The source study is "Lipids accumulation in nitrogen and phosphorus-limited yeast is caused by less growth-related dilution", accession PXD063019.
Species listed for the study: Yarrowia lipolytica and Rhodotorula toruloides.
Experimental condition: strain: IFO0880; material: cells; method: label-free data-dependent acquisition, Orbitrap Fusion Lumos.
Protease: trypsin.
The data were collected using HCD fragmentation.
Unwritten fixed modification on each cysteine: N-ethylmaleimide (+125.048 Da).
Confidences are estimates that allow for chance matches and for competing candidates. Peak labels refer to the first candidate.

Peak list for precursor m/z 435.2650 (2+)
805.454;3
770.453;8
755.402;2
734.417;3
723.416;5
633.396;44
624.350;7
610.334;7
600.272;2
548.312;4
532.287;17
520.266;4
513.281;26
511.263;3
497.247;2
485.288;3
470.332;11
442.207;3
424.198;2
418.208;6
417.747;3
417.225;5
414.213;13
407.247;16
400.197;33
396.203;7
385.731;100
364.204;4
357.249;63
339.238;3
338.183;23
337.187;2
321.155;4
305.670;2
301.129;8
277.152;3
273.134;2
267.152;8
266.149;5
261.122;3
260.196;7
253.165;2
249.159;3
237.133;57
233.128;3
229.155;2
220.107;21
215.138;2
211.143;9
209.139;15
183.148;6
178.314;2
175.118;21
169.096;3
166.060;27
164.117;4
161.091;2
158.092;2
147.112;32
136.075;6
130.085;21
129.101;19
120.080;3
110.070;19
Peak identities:
110.070: H immonium
129.101: y1-H2O
130.085: y1-NH3
136.075: Y immonium
147.112: y1
183.148: IP-CO internal
209.139: a2
211.143: IP internal
237.133: b2
249.159: YI-CO internal
260.196: y2
273.134: HY-CO internal
277.152: YI internal
301.129: HY internal
305.670: b5(2+)
339.238: y3-H2O
357.249: y3
385.731: y6(2+)
400.197: b3
414.213: HYI internal
470.332: y4
485.288: a4
511.263: HYIP internal
513.281: b4
610.334: b5
633.396: y5
723.416: b6
770.453: y6
First choice: VHYIPLK
Conf.: high, 99%
PTMs: none
Molecular formula: C43H68N10O9
Calculated mass: 868.5171 Da
Matched intensity: 69%
Bonds covered: 6 of 6
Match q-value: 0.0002
Peptide ends: one end was not made by the enzyme
Order not shown by the fragments: none